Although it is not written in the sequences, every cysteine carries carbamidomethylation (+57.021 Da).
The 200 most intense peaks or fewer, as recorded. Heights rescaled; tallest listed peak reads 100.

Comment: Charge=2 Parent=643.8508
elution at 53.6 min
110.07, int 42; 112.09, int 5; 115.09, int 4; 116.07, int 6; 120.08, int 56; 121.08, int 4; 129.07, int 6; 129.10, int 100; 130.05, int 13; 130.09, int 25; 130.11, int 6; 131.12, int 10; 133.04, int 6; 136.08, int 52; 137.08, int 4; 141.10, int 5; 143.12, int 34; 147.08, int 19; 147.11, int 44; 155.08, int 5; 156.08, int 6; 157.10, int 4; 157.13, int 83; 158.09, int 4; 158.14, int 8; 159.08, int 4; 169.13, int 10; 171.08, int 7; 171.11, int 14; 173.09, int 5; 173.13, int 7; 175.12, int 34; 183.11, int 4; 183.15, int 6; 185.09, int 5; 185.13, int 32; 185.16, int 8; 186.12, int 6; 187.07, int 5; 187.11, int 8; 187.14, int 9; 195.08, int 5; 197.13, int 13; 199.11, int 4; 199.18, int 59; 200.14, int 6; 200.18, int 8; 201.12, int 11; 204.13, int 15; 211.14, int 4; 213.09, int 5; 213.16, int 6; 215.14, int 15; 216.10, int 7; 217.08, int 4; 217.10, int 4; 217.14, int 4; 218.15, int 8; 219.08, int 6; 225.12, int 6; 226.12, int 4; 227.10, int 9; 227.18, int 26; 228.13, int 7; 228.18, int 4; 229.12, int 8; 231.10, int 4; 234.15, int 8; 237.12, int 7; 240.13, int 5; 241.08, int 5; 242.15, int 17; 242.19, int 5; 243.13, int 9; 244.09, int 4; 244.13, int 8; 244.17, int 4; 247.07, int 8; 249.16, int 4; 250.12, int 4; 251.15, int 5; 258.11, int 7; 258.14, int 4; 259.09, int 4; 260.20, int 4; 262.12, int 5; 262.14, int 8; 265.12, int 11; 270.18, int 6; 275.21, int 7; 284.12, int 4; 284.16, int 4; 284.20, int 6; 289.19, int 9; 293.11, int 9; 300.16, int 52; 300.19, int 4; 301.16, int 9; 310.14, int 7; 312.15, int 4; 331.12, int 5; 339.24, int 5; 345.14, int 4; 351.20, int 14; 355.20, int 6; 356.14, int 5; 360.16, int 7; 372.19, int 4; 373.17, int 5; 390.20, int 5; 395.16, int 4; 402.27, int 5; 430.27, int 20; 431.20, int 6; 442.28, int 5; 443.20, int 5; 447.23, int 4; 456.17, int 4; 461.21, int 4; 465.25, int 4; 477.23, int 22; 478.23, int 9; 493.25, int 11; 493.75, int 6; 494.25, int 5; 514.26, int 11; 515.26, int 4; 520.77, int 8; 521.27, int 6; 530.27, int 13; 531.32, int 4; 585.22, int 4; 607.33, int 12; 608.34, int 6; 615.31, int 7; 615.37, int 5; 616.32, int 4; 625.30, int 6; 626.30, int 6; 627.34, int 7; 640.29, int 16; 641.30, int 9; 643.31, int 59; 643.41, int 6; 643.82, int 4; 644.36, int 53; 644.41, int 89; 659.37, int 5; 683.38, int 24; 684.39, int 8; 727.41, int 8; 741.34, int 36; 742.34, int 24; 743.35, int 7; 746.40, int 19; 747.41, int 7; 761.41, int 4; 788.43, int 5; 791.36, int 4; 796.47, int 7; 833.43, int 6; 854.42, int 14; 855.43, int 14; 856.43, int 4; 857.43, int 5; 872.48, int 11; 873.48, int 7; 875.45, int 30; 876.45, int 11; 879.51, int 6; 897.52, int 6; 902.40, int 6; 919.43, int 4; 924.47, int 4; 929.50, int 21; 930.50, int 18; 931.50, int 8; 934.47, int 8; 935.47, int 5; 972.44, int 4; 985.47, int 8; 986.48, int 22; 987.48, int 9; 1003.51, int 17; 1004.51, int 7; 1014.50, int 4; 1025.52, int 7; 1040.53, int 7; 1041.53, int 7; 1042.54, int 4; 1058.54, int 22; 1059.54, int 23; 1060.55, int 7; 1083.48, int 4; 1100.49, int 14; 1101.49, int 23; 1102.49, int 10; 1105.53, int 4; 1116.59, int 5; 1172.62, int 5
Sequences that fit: {"GIIQESQELAAK": "very strong"}
Intensity explained: 19%; Backbone bonds with an ion: 9 of 11; Observed mass: 1285.687 Da
Interpreted peaks: 129.10: y1-H2O; 130.09: y1-NH3; 130.11: y1-H2O 13C; 143.12: a2; 147.11: y1; 171.11: b2; 200.14: y2-H2O; 201.12: y2-NH3; 218.15: y2; 284.20: b3; 289.19: y3; 402.27: y4; 493.25: y9-H2O(2+); 493.75: y9-H2O(2+) 13C; 494.25: y9-H2O(2+) 13C2; 659.37: y6; 746.40: y7; 747.41: y7 13C; 857.43: y8-H2O; 875.45: y8; 876.45: y8 13C; 986.48: y9-NH3; 987.48: y9-NH3 13C; 1003.51: y9; 1004.51: y9 13C; 1116.59: y10

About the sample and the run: Proteins were cut into peptides with trypsin. Spectra were acquired by HCD fragmentation; the instrument was Orbitrap Exploris 480.